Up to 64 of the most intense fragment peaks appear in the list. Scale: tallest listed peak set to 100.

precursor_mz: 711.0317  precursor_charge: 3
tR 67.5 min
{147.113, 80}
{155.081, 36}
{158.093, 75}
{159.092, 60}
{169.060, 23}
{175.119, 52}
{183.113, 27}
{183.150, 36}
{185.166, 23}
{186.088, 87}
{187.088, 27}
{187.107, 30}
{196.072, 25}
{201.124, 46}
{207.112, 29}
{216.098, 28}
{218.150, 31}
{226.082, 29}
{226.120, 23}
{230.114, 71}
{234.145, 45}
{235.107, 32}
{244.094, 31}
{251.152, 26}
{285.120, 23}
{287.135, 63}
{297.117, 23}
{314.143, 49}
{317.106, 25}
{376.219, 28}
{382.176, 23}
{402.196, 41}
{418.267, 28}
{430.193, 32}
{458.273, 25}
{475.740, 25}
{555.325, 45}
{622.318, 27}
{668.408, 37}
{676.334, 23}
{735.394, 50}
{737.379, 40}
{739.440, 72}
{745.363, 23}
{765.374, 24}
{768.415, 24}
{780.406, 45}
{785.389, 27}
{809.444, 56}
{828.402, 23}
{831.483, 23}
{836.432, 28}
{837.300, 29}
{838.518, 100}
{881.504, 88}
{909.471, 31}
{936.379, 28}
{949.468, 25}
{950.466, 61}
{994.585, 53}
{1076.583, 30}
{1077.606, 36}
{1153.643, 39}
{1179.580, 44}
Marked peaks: 838.52 is y8, 186.09 is b2, 147.11 is y1, 158.09 is a2, 739.44 is y7, 735.39 is y14^2, 314.14 is b3, 201.12 is y4-17^2, 234.15 is y2, 555.33 is y5, 1153.64 is y11, 668.41 is y6, 909.47 is y18^2, 418.27 is y4, 949.47 is b19^2, 169.06 is b2-17, 297.12 is b3-17
Putative peptide: NAQGGFSSTQDTVVALHALSK
Assignment confidence: 99%
Modifications: none
Theoretical neutral mass: 2130.0705 Da
Precursor error: +1.3 ppm
Bond coverage: 11 of 20
Taxon: Homo sapiens
Termini: one end was not made by the enzyme
Residues whose order the peaks leave open: N1-A2, G4-S7, S8-Q10, D11-V13, A18-L19

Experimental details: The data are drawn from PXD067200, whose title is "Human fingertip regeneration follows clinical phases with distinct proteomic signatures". Organism: Homo sapiens. Experimental condition: material: wound fluid; clinical group: fingertip amputation wound; treatment: silicone finger cap. Digestion enzyme: trypsin. Data acquired on Q Exactive HF.